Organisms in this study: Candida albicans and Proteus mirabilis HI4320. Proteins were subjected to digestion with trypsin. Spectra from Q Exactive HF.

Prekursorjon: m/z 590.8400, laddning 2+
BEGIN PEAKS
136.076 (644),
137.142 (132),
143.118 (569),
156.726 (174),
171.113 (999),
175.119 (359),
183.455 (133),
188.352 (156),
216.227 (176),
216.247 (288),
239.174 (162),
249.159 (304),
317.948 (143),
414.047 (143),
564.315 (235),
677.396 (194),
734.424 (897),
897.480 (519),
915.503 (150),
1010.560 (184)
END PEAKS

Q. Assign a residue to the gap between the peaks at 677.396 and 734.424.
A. The distance between the peaks is 57.028, which fits the residue mass of glycine (G), 57.021.

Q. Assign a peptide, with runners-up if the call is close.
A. VALYGIEFLR (prob. 99%)

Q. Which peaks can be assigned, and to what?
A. immonium Y 136.076, a2 143.118, b2 171.113, y1 175.119, y4 564.315, y5 677.396, y6 734.424, y7 897.480, y8 1010.560